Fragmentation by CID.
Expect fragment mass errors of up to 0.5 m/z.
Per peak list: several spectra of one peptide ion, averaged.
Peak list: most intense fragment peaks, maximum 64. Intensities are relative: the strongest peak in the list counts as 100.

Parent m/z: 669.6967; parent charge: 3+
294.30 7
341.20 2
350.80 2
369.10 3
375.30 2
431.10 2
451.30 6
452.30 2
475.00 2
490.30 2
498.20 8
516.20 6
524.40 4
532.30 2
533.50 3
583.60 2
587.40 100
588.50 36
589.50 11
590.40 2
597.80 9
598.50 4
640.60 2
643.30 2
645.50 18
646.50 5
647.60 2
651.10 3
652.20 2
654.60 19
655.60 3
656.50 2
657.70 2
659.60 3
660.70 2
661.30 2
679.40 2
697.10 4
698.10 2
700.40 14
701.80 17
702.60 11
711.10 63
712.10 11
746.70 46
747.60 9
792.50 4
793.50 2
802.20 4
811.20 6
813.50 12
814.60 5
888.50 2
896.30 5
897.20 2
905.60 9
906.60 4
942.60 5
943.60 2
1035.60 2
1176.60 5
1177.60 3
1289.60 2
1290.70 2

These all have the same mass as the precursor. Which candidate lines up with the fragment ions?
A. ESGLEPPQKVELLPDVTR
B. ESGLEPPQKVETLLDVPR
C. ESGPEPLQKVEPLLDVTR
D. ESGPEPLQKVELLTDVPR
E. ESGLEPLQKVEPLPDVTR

The answer is ESGLEPPQKVELLPDVTR, option A. b and y ions that find a matching peak: 17 for A, 10 for B, 9 for C, 11 for D and 13 for E.

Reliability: 0.99
Peaks accounted for: {"y5++": 294.30, "b4-H2O": 369.10, "y3": 375.30, "y4": 490.30, "b5": 516.20, "b10-H2O++": 524.40, "b10++": 533.50, "y5": 587.40, "y5 isotope": 588.50, "b11++ or y16+++": 597.80, "b12-H2O++": 645.50, "b12++": 654.60, "y6": 700.40, "b13-H2O++": 701.80, "b13++": 711.10, "y13++": 746.70, "y14++": 811.20, "y7": 813.50, "y7 isotope": 814.60, "y16++": 896.30, "y8": 942.60, "y8 isotope": 943.60, "b11-H2O": 1176.60, "b12-H2O": 1289.60}